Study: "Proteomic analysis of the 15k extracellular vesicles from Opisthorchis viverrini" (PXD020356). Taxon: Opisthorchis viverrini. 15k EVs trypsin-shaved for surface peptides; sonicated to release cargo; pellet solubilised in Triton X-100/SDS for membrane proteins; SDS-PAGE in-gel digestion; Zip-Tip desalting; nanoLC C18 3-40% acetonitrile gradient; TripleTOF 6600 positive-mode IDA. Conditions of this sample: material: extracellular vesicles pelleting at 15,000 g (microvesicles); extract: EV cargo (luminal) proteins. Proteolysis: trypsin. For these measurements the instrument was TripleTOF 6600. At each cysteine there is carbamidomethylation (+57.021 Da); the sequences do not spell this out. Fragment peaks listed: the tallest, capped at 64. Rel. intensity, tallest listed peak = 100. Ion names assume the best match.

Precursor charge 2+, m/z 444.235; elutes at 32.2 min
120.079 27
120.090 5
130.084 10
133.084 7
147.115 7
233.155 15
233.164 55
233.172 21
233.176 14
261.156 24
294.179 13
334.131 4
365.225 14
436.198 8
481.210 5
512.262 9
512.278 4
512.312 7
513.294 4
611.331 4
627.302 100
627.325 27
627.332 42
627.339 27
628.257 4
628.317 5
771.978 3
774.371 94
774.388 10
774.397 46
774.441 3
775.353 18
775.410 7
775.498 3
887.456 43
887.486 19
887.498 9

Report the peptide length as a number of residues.
A total of 7 residues.

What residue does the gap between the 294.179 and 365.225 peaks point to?
Taking the difference yields 71.046, in agreement with alanine (A), residue mass 71.037.

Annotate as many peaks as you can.
* 120.079 = imm F
* 130.084 = y1-NH3
* 147.115 = y1
* 233.164 = a2
* 261.156 = b2
* 294.179 = y2
* 365.225 = y3
* 481.210 = int FDFA
* 512.278 = y4
* 627.325 = y5
* 774.388 = y6

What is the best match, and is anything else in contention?
1) LFDFAFK: firm, 99%